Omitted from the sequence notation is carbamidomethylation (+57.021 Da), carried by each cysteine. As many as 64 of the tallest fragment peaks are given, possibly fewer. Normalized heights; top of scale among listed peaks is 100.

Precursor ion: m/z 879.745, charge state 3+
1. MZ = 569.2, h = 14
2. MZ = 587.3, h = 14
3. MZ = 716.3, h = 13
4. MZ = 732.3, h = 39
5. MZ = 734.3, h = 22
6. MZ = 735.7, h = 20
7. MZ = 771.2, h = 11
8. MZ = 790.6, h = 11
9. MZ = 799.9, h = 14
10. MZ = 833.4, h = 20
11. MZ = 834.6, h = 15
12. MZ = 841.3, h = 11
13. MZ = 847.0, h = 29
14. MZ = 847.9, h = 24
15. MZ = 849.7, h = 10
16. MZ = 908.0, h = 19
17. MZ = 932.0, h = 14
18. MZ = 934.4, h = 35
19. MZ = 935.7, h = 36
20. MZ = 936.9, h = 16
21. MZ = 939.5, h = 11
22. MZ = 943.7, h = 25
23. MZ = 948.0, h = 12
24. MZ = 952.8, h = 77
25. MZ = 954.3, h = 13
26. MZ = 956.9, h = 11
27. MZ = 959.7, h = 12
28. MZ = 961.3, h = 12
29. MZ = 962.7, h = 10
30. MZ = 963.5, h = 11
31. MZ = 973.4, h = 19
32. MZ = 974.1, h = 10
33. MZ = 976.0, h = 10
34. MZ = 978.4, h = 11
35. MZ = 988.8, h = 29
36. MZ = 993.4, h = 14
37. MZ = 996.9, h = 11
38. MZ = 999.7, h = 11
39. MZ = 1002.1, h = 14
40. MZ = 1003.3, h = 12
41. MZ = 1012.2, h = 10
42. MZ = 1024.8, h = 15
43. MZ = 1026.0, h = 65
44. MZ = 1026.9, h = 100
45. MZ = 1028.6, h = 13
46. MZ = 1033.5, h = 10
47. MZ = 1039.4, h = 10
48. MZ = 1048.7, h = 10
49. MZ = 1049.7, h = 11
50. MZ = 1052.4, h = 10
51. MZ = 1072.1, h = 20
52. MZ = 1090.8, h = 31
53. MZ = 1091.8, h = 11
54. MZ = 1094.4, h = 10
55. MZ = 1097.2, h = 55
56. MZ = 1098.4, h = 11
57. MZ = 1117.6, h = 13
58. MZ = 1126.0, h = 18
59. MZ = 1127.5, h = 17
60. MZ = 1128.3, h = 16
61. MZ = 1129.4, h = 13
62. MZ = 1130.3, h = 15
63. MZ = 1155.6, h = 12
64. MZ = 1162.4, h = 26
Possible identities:
* DTVAAEFPAFTNYLYTTYNAVEH 0.90
Modifications: none
Chemical formula: C122H169N27O39
Calculated monoisotopic mass: 2636.2071 Da
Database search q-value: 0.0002
Protein: Multifunctional protein ura1 (ura1, Q09794)
Neutral mass: 2636.213 Da
Order not fixed by the main ion series: D1-A4, P8-Y15, Y18-A20, V21-H23
Assignments:
569.2: y5+ or b6-H2O+
587.3: b6+
716.3: b7-H2O+
732.3: y6+
734.3: b7+
833.4: y7+
934.4: y8+
952.8: y16++
1026.0: y17++
1090.8: y18++
1126.0: y19++
1127.5: b20++

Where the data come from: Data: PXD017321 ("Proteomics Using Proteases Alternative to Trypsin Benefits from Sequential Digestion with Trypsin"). The material is from Schizosaccharomyces pombe OY26. Sample conditions: strain: oy26; material: whole cell lysate; extract: in-gel digest with AspN. Cleaved with Asp-N. Instrument: LTQ Orbitrap Elite, CID. Expect fragment mass errors of up to 0.5 m/z.